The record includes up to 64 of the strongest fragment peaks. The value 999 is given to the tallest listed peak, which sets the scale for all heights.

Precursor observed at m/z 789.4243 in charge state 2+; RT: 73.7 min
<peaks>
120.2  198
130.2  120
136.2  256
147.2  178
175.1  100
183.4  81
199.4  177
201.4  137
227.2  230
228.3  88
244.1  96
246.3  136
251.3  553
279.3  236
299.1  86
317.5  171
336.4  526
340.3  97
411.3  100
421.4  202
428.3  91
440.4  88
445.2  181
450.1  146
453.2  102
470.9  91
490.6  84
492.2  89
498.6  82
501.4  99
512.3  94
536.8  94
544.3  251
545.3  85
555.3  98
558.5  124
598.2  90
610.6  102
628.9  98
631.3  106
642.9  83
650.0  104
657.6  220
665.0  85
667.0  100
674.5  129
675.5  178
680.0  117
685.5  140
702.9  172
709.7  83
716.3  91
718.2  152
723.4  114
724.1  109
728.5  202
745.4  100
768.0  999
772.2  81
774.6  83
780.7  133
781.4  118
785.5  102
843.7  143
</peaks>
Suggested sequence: MFGIDK(+43.01)DAIVQAVK (85%)
Elemental formula: C70H116N18O21S | Theoretical neutral mass: 1576.8283 Da | Error: +3.6 ppm | Share of listed intensity explained: 36% | Backbone bonds with an ion: 11 of 13 | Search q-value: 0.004 | Source protein: Transketolase (Tkt, P40142) | Location: 604-617 | Taxon: Mus musculus | Observed mass: 1576.834 Da | Order not fixed by the main ion series: I4-K6
What each peak is: {"a2": 251.3, "b3": 336.4, "y5": 544.3, "b2": 279.3, "y6": 657.6, "a4": 421.4, "y7": 728.5, "F immonium": 120.2, "y4": 445.2, "y1": 147.2, "y3": 317.5, "y8": 843.7, "y2": 246.3, "parent-H2O²⁺": 780.7, "y13²⁺": 724.1, "y5 M+1": 545.3}

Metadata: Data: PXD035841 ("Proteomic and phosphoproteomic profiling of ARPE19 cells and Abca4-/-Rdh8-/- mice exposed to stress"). The study covers Homo sapiens and Mus musculus. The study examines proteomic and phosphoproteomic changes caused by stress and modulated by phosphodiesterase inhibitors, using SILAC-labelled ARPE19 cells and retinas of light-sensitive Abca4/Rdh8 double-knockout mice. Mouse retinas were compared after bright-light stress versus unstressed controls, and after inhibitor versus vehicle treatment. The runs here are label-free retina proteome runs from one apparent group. Experimental condition: genotype: Abca4-/-Rdh8-/- double knockout; material: retina. Digestion: trypsin. The mass spectrometer used was Orbitrap Fusion Lumos, with HCD as the fragmentation method. Low-resolution MS/MS; allow 0.5 m/z on fragment masses.